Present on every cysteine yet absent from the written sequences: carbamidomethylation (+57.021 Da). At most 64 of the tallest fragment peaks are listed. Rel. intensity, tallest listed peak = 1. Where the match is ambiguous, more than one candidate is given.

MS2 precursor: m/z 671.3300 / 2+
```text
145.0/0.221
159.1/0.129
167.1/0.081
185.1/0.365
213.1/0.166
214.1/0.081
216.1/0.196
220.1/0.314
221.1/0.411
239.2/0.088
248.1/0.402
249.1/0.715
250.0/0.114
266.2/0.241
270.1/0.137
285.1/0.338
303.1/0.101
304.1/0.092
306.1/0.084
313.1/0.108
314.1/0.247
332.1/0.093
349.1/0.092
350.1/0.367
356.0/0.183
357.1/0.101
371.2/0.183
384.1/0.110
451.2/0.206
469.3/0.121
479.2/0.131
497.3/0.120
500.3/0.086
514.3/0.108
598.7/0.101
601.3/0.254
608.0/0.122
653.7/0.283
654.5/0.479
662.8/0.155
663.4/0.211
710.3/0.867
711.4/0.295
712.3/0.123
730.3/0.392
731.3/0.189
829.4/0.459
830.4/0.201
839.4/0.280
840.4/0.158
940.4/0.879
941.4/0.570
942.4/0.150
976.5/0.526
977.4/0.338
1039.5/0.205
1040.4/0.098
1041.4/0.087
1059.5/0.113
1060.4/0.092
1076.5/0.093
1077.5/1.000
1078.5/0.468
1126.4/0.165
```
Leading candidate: SGASVTEPVAEER[Label:13C(6)15N(4)] - 0.99
Molecular formula: C48[13C]6H90N12[15N]4O23; Theoretical neutral mass: 1340.6447 Da; Error: +0.5 ppm; Explained intensity: 33%; Backbone bonds with an ion: 9 of 12; Measured neutral mass: 1340.645 Da; Residues whose order the peaks leave open: S1-G2, P8-V9, A10-E11
Annotation:
  145.0 b2
  167.1 y1-H2O
  185.1 y1
  216.1 b3
  285.1 b4-H2O
  303.1 b4
  314.1 y2
  384.1 b5-H2O
  514.3 y4
  710.3 y6
  711.4 y6 iso1
  839.4 y7
  840.4 y7 iso1
  940.4 y8
  941.4 y8 iso1
  1039.5 y9
  1040.4 y9 iso1
  1126.4 y10

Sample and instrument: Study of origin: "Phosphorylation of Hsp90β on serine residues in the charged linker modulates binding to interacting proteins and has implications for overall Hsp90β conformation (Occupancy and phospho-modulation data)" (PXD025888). The sample comes from Homo sapiens. Tandem mass spectra were obtained on Orbitrap Fusion. Fragment m/z values are accurate only to about 0.5.